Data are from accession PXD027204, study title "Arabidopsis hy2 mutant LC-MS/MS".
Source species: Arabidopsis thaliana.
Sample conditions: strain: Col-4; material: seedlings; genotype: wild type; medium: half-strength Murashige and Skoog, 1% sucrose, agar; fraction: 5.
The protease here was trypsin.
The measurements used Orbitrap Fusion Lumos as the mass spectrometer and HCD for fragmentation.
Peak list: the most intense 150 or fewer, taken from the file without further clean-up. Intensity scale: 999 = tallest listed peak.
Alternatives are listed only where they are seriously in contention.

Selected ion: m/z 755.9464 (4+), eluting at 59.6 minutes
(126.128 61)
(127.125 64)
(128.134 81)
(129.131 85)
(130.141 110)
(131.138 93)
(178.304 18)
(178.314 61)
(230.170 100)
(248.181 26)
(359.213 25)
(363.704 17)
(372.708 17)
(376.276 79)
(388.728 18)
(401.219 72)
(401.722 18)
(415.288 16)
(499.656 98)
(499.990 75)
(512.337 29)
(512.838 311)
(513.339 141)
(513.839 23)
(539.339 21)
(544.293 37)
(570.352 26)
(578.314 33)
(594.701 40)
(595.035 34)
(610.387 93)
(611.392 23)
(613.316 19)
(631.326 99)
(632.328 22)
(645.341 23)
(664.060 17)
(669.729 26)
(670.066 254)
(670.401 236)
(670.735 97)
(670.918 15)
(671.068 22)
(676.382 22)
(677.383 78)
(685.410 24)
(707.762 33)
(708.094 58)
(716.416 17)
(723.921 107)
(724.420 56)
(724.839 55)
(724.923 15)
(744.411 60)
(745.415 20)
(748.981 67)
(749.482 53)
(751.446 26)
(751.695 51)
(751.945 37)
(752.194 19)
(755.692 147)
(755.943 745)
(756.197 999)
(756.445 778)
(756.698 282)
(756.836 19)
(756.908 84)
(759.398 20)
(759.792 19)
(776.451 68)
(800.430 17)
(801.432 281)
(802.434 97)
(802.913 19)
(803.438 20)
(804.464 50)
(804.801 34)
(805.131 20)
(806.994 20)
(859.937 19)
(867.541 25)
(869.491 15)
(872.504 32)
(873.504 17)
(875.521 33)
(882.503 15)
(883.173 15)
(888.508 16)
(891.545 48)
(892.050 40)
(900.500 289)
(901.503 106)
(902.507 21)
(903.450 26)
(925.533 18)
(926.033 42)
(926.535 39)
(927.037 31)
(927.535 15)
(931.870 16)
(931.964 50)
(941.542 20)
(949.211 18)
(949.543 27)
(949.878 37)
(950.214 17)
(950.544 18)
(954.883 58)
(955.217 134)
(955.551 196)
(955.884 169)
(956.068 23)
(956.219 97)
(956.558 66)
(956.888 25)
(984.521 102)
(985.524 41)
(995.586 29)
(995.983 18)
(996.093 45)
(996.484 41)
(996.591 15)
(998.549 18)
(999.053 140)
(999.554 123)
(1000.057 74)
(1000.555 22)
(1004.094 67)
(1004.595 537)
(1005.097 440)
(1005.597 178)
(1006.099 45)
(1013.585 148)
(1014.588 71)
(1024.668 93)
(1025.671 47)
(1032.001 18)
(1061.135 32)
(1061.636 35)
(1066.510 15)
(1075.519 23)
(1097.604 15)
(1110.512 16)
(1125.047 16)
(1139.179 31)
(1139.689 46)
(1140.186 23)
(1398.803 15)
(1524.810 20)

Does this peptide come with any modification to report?
Yes, specifically a TMT 6/10/11-plex tag on the N-terminus, a TMT 6/10/11-plex tag on K14, deamidation on N15, a TMT 6/10/11-plex tag on K17 and a TMT 6/10/11-plex tag on K20.

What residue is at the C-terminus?
The residue is lysine (K).

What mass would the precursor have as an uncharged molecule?
The value is 3019.756 Da, the product of (m/z − 1.00728) and 4.

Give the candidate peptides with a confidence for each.
[TMT6plex]-EGQSIGVIPEGIDK[TMT6plex]N[Deamidated]GK[TMT6plex]PHK[TMT6plex]
Match confidence: confident, 99%
Other possibilities: -

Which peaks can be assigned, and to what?
  126.128 tag reporter
  127.125 tag reporter
  128.134 tag reporter
  129.131 tag reporter
  130.141 tag reporter
  131.138 tag reporter
  230.170 tag ion
  359.213 b1
  376.276 y1
  415.288 int(GK[TMT6plex])
  499.656 y7^3
  499.990 y7^3 13C
  512.337 int(GK[TMT6plex]P)
  512.838 y5^2
  513.339 y5^2 13C
  513.839 y5^2 13C2
  544.293 b3
  570.352 y6^2
  594.701 y10^3
  595.035 y10^3 13C
  610.387 y3
  611.392 y3 13C
  613.316 b4-H2O
  631.326 b4
  632.328 b4 13C
  645.341 int(DK[TMT6plex]N[Deamidated]G)
  670.066 y12^3
  670.401 y12^3 13C
  670.735 y12^3 13C2
  671.068 y12^3 13C3
  707.762 y13^3
  708.094 y13^3 13C
  716.416 a5
  744.411 b5
  745.415 b5 13C
  748.981 y7^2
  749.482 y7^2 13C
  751.446 prec-H2O^4
  751.695 prec-NH3^4
  751.945 prec-NH3^4 13C
  752.194 prec-NH3^4 13C2
  755.943 prec^4
  756.197 prec^4 13C
  756.445 prec^4 13C2
  756.698 prec^4 13C3
  759.792 y15^3
  801.432 b6
  802.434 b6 13C
  803.438 b6 13C2
  804.464 b17^3
  804.801 b17^3 13C
  805.131 b17^3 13C2
  869.491 int(PEGIDK[TMT6plex])
  872.504 a7
  873.504 a7 13C
  882.503 b19^3
  891.545 y10^2
  892.050 y10^2 13C
  900.500 b7
  901.503 b7 13C
  902.507 b7 13C2
  941.542 b14^2
  956.068 y11^2
  999.053 b15^2
  999.554 b15^2 13C
  1000.057 b15^2 13C2
  1000.555 b15^2 13C3
  1004.595 y12^2
  1005.097 y12^2 13C
  1005.597 y12^2 13C2
  1006.099 y12^2 13C3
  1013.585 b8
  1014.588 b8 13C
  1024.668 y5
  1025.671 y5 13C
  1061.135 y13^2
  1061.636 y13^2 13C
  1139.179 y15^2
  1139.689 y15^2 13C
  1140.186 y15^2 13C2
  1524.810 b13

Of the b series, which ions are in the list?
b1, b3, b4, b5, b6, b7, b8, b13, b14, b15, b17 and b19.

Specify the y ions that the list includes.
y1, y3, y5, y6, y7, y10, y11, y12, y13 and y15.

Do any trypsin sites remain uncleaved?
1, located after K14.